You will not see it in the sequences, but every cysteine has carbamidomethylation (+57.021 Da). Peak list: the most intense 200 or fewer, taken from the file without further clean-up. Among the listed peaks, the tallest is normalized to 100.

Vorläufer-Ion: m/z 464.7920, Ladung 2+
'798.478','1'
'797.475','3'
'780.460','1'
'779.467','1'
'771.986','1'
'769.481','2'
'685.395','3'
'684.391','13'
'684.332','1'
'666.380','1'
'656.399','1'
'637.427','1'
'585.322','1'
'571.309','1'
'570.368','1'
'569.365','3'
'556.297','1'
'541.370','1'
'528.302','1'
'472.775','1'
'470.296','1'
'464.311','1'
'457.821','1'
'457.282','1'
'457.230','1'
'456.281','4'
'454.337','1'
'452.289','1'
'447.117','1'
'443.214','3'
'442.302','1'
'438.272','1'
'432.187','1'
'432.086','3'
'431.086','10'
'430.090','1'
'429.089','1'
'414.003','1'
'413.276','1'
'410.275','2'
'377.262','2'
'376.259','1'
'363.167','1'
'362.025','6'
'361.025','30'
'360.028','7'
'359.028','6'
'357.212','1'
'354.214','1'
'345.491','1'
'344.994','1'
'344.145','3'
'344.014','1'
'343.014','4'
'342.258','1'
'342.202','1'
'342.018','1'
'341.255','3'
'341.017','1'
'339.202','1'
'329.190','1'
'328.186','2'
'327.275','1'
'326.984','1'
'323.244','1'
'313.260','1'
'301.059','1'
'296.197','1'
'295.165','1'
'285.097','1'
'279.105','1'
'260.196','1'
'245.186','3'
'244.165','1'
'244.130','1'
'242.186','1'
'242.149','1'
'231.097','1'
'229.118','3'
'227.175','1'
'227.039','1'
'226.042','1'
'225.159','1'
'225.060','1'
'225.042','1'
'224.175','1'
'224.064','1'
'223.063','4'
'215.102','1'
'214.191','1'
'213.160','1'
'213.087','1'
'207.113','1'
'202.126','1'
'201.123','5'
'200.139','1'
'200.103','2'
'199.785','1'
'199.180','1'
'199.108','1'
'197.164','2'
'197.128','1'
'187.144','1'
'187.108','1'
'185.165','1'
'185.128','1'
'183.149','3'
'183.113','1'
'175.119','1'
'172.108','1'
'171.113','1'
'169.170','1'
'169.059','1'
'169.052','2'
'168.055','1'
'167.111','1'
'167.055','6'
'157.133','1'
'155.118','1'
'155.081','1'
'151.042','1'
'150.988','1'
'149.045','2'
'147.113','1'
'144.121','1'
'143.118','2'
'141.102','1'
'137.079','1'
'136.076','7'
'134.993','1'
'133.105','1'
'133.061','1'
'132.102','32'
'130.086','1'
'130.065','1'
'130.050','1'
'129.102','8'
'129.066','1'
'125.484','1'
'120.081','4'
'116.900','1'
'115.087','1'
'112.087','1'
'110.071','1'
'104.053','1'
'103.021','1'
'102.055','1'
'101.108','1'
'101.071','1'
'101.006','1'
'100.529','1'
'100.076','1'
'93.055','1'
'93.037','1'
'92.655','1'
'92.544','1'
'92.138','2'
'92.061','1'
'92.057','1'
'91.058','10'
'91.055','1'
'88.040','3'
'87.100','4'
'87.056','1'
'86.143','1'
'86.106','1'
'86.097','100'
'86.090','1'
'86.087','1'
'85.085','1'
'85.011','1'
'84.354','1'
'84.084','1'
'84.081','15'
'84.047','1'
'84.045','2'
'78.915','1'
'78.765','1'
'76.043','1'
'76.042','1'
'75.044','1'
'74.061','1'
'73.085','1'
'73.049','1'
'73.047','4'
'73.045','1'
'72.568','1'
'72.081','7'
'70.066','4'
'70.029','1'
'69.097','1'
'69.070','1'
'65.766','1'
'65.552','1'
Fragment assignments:
m/z 132.102: y1 +L
m/z 245.186: y2 +L
m/z 242.186: b2 +KL
m/z 341.255: b3 +V
m/z 456.281: b4 +D
m/z 569.365: b5 +L
m/z 684.391: b6 +D
m/z 797.475: b7 +L
m/z 227.175: y2-H2O
m/z 342.202: y3-H2O
m/z 224.175: b2-H2O
m/z 225.159: b2-NH3
m/z 323.244: b3-H2O
m/z 438.272: b4-H2O
m/z 666.380: b6-H2O
m/z 779.467: b7-H2O
m/z 101.108: a1
m/z 214.191: a2
m/z 313.260: a3
m/z 541.370: a5
m/z 656.399: a6
m/z 769.481: a7
m/z 185.165: int LV-CO
m/z 187.108: int VD-CO
m/z 201.123: int DL-CO
m/z 213.160: int LV
m/z 215.102: int VD
m/z 229.118: int DL
m/z 328.186: int LVD
m/z 344.145: int DLD
m/z 443.214: int VDLD
m/z 457.230: int DLDL
m/z 72.081: imm(V)
m/z 84.081: imm(K-NH3)
m/z 86.097: imm(L/I)
m/z 88.040: imm(D)
m/z 133.105: y1 13C
m/z 202.126: int DL-CO 13C
m/z 329.190: int LVD 13C
m/z 342.258: b3 13C
m/z 457.282: b4 13C
m/z 570.368: b5 13C
m/z 685.395: b6 13C
m/z 798.478: b7 13C
What it could be: {"KLVDLDLL": "99%"}
Chemical formula: C43H77N9O13
Precursor mass error: +5.8 ppm
Bonds covered: 6 of 7
From protein: Aluminum resistance protein (metB, C7GE94)
Residues: 424-431
Species: Roseburia intestinalis
Neutral mass: 927.569 Da

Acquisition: Sample species: Roseburia intestinalis L1-82. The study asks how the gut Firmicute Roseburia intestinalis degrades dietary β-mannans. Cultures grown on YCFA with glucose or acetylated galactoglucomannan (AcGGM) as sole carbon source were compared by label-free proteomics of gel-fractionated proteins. Sample conditions: strain: L1-82; genome: PRJNA30005; medium: YCFA with 0.5% glucose; time: mid-exponential phase. Protease for the digest: trypsin. MS2 spectra: HCD, acquired on Q Exactive.